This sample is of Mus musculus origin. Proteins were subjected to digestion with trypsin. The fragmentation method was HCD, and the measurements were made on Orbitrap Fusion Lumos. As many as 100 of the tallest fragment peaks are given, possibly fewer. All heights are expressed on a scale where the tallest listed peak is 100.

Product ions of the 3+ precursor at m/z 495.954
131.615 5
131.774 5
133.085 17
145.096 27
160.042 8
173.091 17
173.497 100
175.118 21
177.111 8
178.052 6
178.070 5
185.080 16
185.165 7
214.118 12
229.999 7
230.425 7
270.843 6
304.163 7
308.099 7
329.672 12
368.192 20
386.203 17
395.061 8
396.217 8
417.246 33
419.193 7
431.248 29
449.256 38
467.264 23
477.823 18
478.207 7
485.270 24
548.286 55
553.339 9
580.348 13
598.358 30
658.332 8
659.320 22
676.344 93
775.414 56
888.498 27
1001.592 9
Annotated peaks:
a2: 145.096
b2: 173.091
y1: 175.118
AAA internal: 214.118
y2: 304.163
y5-H2O++: 329.672
b5-H2O: 368.192
b5: 386.203
y3: 417.246
b6-H2O: 467.264
b6: 485.270
y4: 548.286
b7-H2O: 580.348
b7: 598.358
y5-H2O: 658.332
y5-NH3: 659.320
y5: 676.344
y6: 775.414
y7: 888.498
y8: 1001.592
Ranked matches:
#1 TAAAAVLLVQMLER, probability 99%
Molecular formula: C65H116N18O19S; Calculated mass: 1484.8385 Da; Share of listed intensity explained: 62%; Bond coverage: 10 of 13; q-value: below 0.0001; Taxon: Mus musculus; Precursor neutral mass: 1484.840 Da; Order taken from the database: T1-A2